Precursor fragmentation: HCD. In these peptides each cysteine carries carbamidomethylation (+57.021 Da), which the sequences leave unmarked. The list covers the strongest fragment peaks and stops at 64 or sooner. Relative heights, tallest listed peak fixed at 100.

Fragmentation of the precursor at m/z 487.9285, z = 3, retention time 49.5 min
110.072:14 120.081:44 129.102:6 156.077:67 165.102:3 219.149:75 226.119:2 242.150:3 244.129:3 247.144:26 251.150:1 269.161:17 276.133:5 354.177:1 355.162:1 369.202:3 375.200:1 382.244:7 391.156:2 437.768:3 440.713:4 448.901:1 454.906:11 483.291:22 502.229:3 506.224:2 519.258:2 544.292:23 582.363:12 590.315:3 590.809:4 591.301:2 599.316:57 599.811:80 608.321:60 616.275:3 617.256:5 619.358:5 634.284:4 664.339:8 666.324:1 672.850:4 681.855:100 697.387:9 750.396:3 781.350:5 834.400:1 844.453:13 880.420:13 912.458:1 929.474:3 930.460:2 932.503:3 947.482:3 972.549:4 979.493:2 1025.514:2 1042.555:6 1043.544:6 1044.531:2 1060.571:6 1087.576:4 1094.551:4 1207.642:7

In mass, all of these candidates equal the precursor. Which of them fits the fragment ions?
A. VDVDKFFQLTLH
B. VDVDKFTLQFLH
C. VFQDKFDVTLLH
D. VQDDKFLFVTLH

C fits best. Matched ions (b and y): 6 for A, 4 for B, 18 for C and 3 for D.

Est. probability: 99%
Explained peaks:
* 110.072 = imm(H)
* 120.081 = imm(F)
* 156.077 = y1
* 219.149 = a2
* 242.150 = y4++
* 244.129 = internal DK
* 247.144 = b2
* 251.150 = y2-H2O
* 269.161 = y2
* 276.133 = internal FQ
* 375.200 = b3
* 382.244 = y3
* 440.713 = b7++
* 454.906 = y11+++
* 483.291 = y4
* 506.224 = internal DKFD
* 519.258 = internal FQDK
* 544.292 = y9++
* 582.363 = y5
* 599.316 = y10-H2O++
* 599.811 = y10-NH3++
* 608.321 = y10++
* 672.850 = y11-H2O++
* 681.855 = y11++
* 697.387 = y6
* 844.453 = y7
* 880.420 = b7
* 972.549 = y8
* 979.493 = b8
* 1087.576 = y9